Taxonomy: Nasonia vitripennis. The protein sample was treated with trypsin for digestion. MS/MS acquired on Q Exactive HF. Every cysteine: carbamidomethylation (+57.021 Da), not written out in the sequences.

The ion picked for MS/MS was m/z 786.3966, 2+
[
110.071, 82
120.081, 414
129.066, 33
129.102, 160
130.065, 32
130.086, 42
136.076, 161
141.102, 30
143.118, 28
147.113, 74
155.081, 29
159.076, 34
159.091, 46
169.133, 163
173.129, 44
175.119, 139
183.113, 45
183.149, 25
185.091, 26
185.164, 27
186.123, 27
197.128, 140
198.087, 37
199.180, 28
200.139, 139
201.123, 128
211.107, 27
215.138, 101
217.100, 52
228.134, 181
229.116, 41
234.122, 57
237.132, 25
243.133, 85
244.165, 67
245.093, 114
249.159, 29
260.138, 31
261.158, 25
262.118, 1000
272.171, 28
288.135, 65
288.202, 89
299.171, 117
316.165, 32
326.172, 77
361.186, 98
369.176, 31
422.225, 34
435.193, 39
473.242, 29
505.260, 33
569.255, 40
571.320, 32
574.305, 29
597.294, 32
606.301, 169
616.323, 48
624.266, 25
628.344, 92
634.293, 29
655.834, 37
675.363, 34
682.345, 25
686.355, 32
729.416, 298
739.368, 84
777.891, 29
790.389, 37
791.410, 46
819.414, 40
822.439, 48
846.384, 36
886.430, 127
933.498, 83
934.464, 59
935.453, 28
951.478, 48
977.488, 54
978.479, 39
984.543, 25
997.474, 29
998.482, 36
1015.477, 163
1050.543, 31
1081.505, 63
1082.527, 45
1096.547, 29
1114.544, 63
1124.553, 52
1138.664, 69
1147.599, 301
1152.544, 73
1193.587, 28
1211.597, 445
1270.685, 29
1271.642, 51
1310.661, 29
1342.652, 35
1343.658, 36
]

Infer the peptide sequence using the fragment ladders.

Precursor: m/z 786.3966; charge: 2+; neutral mass: 1570.779 Da.

The y-ion series, read from the C-terminus, with a start of 19.018 (water plus a proton):
y1 147.113: +128.095 = K
y? 422.225: +275.112 = maybe F + Q, or K + M(+15.99), or M(+15.99) + Q; order not shown
y? 569.255: +147.030 = M(+15.99)
y? 682.345: +113.090 = L/I
y? 739.368: +57.023 = G
y? 886.430: +147.062 = F
y? 1015.477: +129.047 = E
y? 1114.544: +99.067 = V
y? 1211.597: +97.053 = P
y? 1310.661: +99.064 = V
The whole peptide (MH+) lies 261.12 above the last y ion, matching maybe F + N; order not shown

b ions: N-terminus first, starting mass one proton (1.007):
b2 262.118: +261.111 = maybe F + N; order not shown
b3 361.186: +99.068 = V
b? 686.355: +325.169 = an unread stretch

From these steps alone: <gap 261.111>VPVEFGLM[Oxidation]<gap 275.112>K. L = Leu or Ile.

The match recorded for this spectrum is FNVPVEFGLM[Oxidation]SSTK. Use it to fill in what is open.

The gap of 261.111 is FN, calculated 261.111.
The gap of 275.112 is SST, calculated 275.112.
Calculated mass 1570.770 Da; observed 1570.779 Da.

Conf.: 90%
Fragment matches:
120.08,Imm-F
129.10,y1-H2O
130.09,y1-NH3
147.11,y1
169.13,internal VP-CO
197.13,internal VP
201.12,internal VE-CO
211.11,internal VE-H2O
229.12,internal VE
234.12,a2
245.09,b2-NH3
262.12,b2
326.17,internal PVE
361.19,b3
422.23,y4
435.19,internal LM[Oxidation]SS
473.24,internal PVEF
505.26,y5-CH4SO
569.26,y5
574.31,y11-CH4SO++
597.29,y11-H2O++
606.30,y11++
655.83,y12++
675.36,y7-CH4SO
682.35,y6
686.36,b6
739.37,y7
822.44,y8-CH4SO
886.43,y8
951.48,y9-CH4SO
997.47,y9-H2O
998.48,y9-H2O isotope
1015.48,y9
1050.54,y10-CH4SO
1096.55,y10-H2O
1114.54,y10
1147.60,y11-CH4SO
1193.59,y11-H2O
1211.60,y11
1310.66,y12